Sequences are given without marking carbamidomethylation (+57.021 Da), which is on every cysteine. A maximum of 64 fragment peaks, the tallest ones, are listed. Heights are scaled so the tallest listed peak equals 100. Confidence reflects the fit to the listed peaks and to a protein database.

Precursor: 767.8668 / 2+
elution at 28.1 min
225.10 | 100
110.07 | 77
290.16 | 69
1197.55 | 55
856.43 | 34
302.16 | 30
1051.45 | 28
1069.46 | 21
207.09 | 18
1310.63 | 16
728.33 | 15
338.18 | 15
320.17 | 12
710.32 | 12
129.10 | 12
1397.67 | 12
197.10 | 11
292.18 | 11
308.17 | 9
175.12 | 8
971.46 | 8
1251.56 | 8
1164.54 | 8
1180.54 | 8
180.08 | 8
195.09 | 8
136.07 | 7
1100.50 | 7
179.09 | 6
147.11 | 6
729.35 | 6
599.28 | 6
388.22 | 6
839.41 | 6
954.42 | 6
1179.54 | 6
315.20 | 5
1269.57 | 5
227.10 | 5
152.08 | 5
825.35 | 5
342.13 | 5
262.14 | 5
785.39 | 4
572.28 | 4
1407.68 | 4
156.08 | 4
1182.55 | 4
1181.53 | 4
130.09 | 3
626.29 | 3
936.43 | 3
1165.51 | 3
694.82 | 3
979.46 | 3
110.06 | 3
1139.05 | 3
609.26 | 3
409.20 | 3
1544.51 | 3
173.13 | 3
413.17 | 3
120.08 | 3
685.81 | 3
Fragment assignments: [(147.11, "y(1) +K"), (262.14, "y(2) +D"), (409.20, "y(3) +F"), (572.28, "y(4) +Y"), (785.39, "y(6) +GR"), (856.43, "y(7) +A"), (971.46, "y(8) +D"), (1100.50, "y(9) +E"), (1197.55, "y(10) +P"), (599.28, "y(10)++"), (1310.63, "y(11) +L"), (1397.67, "y(12) +S"), (225.10, "b(2) +HS"), (338.18, "b(3) +L"), (694.82, "b(12)++"), (129.10, "y(1)-H2O"), (130.09, "y(1)-NH3"), (839.41, "y(7)-NH3"), (954.42, "y(8)-NH3"), (1179.54, "y(10)-H2O"), (1180.54, "y(10)-NH3"), (207.09, "b(2)-H2O"), (320.17, "b(3)-H2O"), (685.81, "b(12)-H2O++"), (197.10, "a(2)"), (227.10, "int(PE)"), (342.13, "int(PED)"), (413.17, "int(PEDA)"), (626.29, "int(PEDAGR)"), (110.07, "H immonium"), (120.08, "F immonium"), (136.07, "Y immonium")]
Ranked matches:
1) HSLPEDAGRYFDK, 0.99
PTMs: none | Molecular formula: C68H99N19O22 | Share of listed intensity explained: 60% | Measured neutral mass: 1533.719 Da | Stretches of unproven order: G8-R9

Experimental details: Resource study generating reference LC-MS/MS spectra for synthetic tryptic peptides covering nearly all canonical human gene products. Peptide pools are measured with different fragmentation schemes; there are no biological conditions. Recorded for this sample: run type: standard. Peptide fragmentation: HCD. Material: synthetic peptides.